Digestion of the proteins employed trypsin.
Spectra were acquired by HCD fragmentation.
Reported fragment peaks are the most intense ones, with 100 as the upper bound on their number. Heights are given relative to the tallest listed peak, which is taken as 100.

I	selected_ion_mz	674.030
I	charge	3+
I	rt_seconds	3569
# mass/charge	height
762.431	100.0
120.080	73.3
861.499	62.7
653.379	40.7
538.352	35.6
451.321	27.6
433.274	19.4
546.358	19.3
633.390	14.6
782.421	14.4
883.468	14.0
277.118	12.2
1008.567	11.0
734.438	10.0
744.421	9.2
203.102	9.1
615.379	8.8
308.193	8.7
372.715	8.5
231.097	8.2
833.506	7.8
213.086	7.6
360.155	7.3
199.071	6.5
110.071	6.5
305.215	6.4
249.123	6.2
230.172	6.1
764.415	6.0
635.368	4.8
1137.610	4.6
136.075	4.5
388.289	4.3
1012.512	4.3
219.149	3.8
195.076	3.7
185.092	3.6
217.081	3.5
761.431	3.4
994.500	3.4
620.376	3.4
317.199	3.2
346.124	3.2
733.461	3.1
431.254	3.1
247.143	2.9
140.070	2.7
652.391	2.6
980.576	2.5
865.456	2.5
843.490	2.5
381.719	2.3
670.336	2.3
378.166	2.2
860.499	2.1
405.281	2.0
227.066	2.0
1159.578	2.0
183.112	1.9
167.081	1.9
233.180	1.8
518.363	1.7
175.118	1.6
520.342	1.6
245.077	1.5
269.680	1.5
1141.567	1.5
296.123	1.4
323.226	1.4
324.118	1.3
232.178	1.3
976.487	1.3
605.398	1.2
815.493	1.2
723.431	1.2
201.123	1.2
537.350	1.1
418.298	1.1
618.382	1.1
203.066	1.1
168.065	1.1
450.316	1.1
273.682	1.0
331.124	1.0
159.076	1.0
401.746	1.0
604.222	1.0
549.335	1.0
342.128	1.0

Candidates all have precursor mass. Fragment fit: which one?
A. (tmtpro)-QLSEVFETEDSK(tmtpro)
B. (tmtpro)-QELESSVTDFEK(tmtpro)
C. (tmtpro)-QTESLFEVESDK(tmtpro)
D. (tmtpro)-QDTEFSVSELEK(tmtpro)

A
b and y ions matched in the spectrum: 15 for A, 2 for B, 4 for C and 2 for D.

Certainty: confident, 99%
Interpreted peaks:
* 451.321 = y1
* 538.352 = y2
* 269.680 = y2^2
* 653.379 = y3
* 782.421 = y4
* 883.468 = y5
* 1012.512 = y6
* 1159.578 = y7
* 433.274 = b1
* 546.358 = b2
* 633.390 = b3
* 762.431 = b4
* 861.499 = b5
* 1008.567 = b6
* 1137.610 = b7
* 520.342 = y2-H2O
* 635.368 = y3-H2O
* 764.415 = y4-H2O
* 865.456 = y5-H2O
* 994.500 = y6-H2O
* 1141.567 = y7-H2O
* 615.379 = b3-H2O
* 744.421 = b4-H2O
* 843.490 = b5-H2O
* 405.281 = a1
* 518.363 = a2
* 605.398 = a3
* 734.438 = a4
* 833.506 = a5
* 980.576 = a6
* 183.112 = int. LS-H2O
* 199.071 = int. SE-H2O
* 201.123 = int. LS
* 203.066 = int. DS
* 203.102 = int. ET-CO
* 213.086 = int. ET-H2O
* 217.081 = int. SE
* 219.149 = int. VF-CO
* 227.066 = int. ED-H2O
* 231.097 = int. ET
* 245.077 = int. ED
* 247.143 = int. VF
* 249.123 = int. FE-CO
* 277.118 = int. FE
* 346.124 = int. TED
* 360.155 = int. FET-H2O
* 378.166 = int. FET
* 120.080 = F immonium
* 305.215 = cleaved tag
Likely also present: (tmtpro)-IMAISAGDAYASNK(tmtpro) [z=3] - b2 549.335, b3 620.376, y3 652.391, y4 723.431, b4 733.461